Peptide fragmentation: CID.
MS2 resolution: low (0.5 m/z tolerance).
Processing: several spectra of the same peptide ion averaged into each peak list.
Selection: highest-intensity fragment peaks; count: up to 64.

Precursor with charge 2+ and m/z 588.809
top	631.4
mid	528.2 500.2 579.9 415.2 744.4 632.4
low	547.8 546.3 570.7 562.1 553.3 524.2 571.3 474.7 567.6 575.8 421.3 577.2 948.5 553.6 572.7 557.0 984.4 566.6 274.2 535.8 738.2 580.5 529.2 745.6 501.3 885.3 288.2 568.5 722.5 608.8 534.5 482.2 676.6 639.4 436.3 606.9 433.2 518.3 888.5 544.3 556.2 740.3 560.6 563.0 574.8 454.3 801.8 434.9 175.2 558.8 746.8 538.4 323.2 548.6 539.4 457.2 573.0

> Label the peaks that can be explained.
y2 +VR: 274.2
y3 +M[+15.9949]: 421.3
y5 +PI: 631.4
y6 +I: 744.4
y8 +GM[+15.9949]: 948.5
y8++: 474.7
b5: 546.3
b4-H2O: 415.2
b5-H2O: 528.2
prec-H2O++: 579.9
b5-H2O 13C: 529.2
y5 13C: 632.4
y6 13C: 745.6

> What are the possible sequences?
1. EVGM[+15.9949]IPIM[+15.9949]VR: 99%

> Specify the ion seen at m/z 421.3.
m/z 421.3 is y3: the last 3 residues (MVR), charge 1+.

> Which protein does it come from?
Probable DNA-directed RNA polymerase I subunit RPA2 (rpa2, Q9P7X8), residues 136 to 145.

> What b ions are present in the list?
b5.